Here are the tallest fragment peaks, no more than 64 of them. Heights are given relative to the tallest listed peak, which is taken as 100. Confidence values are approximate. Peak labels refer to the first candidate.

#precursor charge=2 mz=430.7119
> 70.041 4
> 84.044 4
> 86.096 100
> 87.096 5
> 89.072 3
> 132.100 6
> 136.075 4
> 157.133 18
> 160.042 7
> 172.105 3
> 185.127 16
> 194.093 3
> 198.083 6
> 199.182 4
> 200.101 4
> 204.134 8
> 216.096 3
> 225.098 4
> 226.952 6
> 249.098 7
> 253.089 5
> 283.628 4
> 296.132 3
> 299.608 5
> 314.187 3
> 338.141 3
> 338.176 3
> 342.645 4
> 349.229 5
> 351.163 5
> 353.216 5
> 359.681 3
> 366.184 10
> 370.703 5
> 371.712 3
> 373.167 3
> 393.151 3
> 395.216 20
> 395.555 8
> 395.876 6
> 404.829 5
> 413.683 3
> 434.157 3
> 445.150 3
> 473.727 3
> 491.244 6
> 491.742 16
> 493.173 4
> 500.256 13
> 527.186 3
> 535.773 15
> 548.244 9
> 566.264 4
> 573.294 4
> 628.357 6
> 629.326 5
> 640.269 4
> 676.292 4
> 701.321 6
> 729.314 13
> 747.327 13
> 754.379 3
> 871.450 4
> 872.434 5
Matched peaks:
m/z 132.100: y(1) +I
m/z 676.292: y(5)
m/z 747.327: y(6) +A
m/z 185.127: b(2) +LA
m/z 566.264: b(5) +EHD
m/z 283.628: b(5)²⁺
m/z 729.314: b(6) +Y
m/z 548.244: b(5)-H2O
m/z 157.133: a(2)
m/z 701.321: a(6)
m/z 84.044: imm. E-H2O
m/z 86.096: imm. L/I
m/z 136.075: imm. Y
Top candidate: LAEHDYI (confidence 90%)
Formula: C39H57N9O13 | Monoisotopic mass: 859.4076 Da | Mass error: +1.9 ppm | Share of listed intensity explained: 42% | Source protein: Aminotransferase (avtA, I3R379) | Protein positions: 378-384 | Organism: Haloferax mediterranei | Precursor neutral mass: 859.409 Da | Residues the ladder does not order: E3-D5

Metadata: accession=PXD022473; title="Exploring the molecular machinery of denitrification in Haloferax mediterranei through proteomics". Source species: Haloferax mediterranei ATCC 33500. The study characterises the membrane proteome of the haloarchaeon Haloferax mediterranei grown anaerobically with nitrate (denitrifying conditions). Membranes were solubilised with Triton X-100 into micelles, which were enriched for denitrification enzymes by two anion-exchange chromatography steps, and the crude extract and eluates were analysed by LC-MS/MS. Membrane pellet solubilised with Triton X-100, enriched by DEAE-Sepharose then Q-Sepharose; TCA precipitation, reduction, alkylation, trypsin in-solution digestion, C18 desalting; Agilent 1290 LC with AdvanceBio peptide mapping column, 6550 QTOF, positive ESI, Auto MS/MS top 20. Experimental condition: strain: R-4 (ATCC 33500); material: membrane fraction (detergent micelles); genotype: wild type; treatment: anaerobic with 50 mM nitrate (denitrifying); time: 6 days anaerobic incubation; medium: 20% salt water with 0.5% yeast extract; extract: Triton X-100 solubilised membrane proteins; method: reversed-phase peptide LC, positive ESI QTOF, Auto MS/MS. The protein sample was treated with trypsin for digestion. The peptide ions were fragmented by CID.